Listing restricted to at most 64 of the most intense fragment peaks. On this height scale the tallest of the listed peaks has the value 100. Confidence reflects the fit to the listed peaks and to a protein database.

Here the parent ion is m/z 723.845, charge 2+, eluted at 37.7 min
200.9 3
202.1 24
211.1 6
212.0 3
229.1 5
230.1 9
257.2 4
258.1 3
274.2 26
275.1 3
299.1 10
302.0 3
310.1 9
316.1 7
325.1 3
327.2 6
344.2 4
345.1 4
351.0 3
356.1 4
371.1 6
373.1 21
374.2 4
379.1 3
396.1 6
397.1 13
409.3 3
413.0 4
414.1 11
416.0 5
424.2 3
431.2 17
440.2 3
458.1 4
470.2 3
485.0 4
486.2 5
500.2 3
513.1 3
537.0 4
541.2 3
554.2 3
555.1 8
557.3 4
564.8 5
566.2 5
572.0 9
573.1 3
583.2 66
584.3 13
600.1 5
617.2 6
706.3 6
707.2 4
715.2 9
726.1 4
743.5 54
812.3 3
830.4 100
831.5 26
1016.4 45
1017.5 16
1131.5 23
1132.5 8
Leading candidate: SNNDWSC(+57.02)PIVVR
How sure: 0.99
Intensity explained: 70%
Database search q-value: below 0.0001
Protein: 2-oxoisovalerate dehydrogenase subunit beta (bfmBAB, P37941)
Residues: 105-116
Species: Bacillus subtilis
Precursor neutral mass: 1445.675 Da
Stretches of unproven order: S1-N2, P8-I9, V11-R12
Peak assignments:
200.9 3 ?
202.1 24 b2
211.1 6 ?
212.0 3 ?
229.1 5 ?
230.1 9 ?
257.2 4 y2-NH3
258.1 3 ?
274.2 26 y2
275.1 3 ?
299.1 10 b3-NH3
302.0 3 ?
310.1 9 ?
316.1 7 b3
325.1 3 ?
327.2 6 ?
344.2 4 ?
345.1 4 ?
351.0 3 ?
356.1 4 y3-NH3
371.1 6 ?
373.1 21 y3
374.2 4 y3 isotope
379.1 3 ?
396.1 6 ?
397.1 13 ?
409.3 3 ?
413.0 4 b4-H2O
414.1 11 b4-NH3
416.0 5 ?
424.2 3 ?
431.2 17 b4
440.2 3 ?
458.1 4 ?
470.2 3 ?
485.0 4 ?
486.2 5 ?
500.2 3 ?
513.1 3 ?
537.0 4 ?
541.2 3 ?
554.2 3 ?
555.1 8 ?
557.3 4 ?
564.8 5 ?
566.2 5 ?
572.0 9 ?
573.1 3 ?
583.2 66 y5
584.3 13 y5 isotope
600.1 5 ?
617.2 6 b5
706.3 6 ?
707.2 4 ?
715.2 9 ?
726.1 4 ?
743.5 54 y6
812.3 3 ?
830.4 100 y7
831.5 26 y7 isotope
1016.4 45 y8
1017.5 16 y8 isotope
1131.5 23 y9
1132.5 8 y9 isotope

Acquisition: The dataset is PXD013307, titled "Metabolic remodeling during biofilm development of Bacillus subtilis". The biological material was derived from Bacillus subtilis subsp. subtilis NCIB 3610 = ATCC 6051 = DSM 10. Experimental condition: strain: NCIB 3610; material: pellicle biofilm cells; time: 28 h. Enzymatic digestion was performed using trypsin. Fragmentation: HCD. Low-resolution MS/MS; allow 0.5 m/z on fragment masses.